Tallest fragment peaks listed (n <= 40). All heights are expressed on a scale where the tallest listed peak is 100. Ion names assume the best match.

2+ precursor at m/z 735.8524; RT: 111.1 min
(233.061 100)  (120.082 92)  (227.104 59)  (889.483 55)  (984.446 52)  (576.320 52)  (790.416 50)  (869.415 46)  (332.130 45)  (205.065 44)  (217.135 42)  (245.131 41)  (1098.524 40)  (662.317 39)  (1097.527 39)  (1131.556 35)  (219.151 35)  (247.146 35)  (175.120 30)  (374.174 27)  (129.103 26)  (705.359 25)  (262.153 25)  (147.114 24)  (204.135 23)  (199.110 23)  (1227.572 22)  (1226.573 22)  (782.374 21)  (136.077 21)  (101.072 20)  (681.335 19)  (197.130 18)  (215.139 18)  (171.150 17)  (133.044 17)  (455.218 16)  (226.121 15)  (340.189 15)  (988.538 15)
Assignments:
ion	m/z
y1 +R	175.12
y2 +S	262.15
y6	681.34
y8 +ST	869.42
y9 +D	984.45
y10 +L	1097.53
y11 +Q[Deamidated]	1226.57
y12++ +P	662.32
b2 +FP	245.13
b3 +Q[Deamidated]	374.17
a2	217.14
int. PQ[Deamidated]L	340.19
int. PQ[Deamidated]LD	455.22
immonium F	120.08
y10 isotope	1098.52
y11 isotope	1227.57
Rank 1: FPQ[Deamidated]LDSTSFANSR
Posterior probability: 0.99
Calculated mass: 1469.6787 Da
Bond coverage: 8 of 12
Source protein: Fatty acid synthase (FASN, P49327)
Residues: 1712-1724
Species: Homo sapiens

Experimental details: Sample: Homo sapiens. Recorded for this sample: method: Q Exactive, LC-MS/MS. The peptides result from digestion with trypsin. Fragmentation = HCD.